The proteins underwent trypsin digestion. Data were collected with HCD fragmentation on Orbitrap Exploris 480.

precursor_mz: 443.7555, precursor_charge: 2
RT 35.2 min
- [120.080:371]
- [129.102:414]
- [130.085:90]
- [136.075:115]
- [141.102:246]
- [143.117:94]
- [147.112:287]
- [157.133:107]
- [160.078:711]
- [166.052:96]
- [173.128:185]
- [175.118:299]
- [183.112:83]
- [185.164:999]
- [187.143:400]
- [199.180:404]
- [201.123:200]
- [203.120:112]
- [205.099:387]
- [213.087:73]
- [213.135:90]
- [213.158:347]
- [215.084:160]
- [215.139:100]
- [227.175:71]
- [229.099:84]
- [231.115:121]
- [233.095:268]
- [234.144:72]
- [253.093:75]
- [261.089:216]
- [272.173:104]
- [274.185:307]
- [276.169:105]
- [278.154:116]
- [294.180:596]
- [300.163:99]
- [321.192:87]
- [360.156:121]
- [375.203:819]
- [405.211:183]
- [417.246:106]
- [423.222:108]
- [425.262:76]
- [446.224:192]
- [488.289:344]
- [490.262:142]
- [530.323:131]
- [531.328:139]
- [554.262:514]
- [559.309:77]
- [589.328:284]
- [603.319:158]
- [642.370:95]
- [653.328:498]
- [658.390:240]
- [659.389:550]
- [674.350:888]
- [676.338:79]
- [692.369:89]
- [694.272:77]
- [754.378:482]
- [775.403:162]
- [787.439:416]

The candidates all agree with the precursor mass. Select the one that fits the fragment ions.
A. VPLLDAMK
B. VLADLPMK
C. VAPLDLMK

B.

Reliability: 0.99
Peak annotations: 147.112 = y1 +K, 278.154 = y2 +M, 375.203 = y3 +P, 488.289 = y4 +L, 603.319 = y5 +D, 674.350 = y6 +A, 787.439 = y7 +L, 213.158 = b2 +VL, 129.102 = y1-H2O, 130.085 = y1-NH3, 185.164 = a2